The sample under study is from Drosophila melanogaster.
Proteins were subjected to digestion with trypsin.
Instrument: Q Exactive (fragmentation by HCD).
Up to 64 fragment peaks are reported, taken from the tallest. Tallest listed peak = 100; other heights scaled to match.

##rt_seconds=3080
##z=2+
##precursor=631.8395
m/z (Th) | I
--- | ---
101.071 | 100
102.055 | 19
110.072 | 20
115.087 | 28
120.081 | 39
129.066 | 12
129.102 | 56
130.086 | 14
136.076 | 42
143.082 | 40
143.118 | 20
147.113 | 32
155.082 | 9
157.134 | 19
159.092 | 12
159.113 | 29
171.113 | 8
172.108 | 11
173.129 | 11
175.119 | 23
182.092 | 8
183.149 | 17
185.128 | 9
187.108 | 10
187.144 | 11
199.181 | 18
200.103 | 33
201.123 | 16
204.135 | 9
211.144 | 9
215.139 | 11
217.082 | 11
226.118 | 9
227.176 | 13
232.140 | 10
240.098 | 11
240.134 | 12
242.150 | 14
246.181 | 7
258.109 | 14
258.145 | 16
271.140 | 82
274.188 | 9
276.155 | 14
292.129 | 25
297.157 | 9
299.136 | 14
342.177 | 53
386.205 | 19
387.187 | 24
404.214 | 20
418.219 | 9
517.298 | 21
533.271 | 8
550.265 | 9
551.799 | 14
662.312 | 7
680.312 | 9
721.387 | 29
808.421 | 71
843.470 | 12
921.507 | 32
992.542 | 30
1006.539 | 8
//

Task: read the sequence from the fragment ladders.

The precursor's neutral mass is 1261.664 Da, given m/z 631.8395 and charge 2+.

Stepping through the y ions from the C-terminus, beginning from water plus a proton (19.018):
y1 147.113: +128.095 = K
y2 276.155: +129.042 = E
y3 404.214: +128.059 = Q
y4 517.298: +113.084 = L/I
y6 721.387: +204.089 = a gap (could be F + G, in either order)
y7 808.421: +87.034 = S
y8 921.507: +113.086 = L/I
y9 992.542: +71.035 = A
Whole peptide (MH+) minus the last y ion: 270.13 = a gap (could be N + R, in either order)

The b ions, taken from the N-terminus, build up from a proton (1.007):
b2 143.082: +142.075 = maybe A + A
b3 271.140: +128.058 = Q
b4 342.177: +71.037 = A

What the steps support is <gap 142.075>QALS<gap 204.089>LQEK; they leave the rest open. Leu and Ile weigh the same, so both are written L.

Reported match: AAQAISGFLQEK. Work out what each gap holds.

Gap 142.075 -> AA (142.074)
Gap 204.089 -> GF (204.090)
Its calculated mass is 1261.667 Da, and the precursor gives 1261.664.

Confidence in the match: very high, 99%
Marked peaks:
ion	m/z
immonium Q	101.07
immonium E	102.06
a(2)	115.09
immonium F	120.08
y(1)-H2O	129.10
y(1)-NH3	130.09
b(2)	143.08
y(1)	147.11
AI-CO internal	157.13
AQ-CO internal	172.11
IS-CO internal	173.13
AI internal	185.13
AQ internal	200.10
IS internal	201.12
QE-H2O internal	240.10
LQ internal	242.15
QE internal	258.11
y(2)-H2O	258.15
b(3)	271.14
y(2)	276.16
SGF internal	292.13
b(4)	342.18
y(3)-H2O	386.21
y(3)-NH3	387.19
y(3)	404.21
y(4)	517.30
y(10)-H2O++	551.80
y(6)	721.39
y(7)	808.42
y(8)	921.51
y(9)	992.54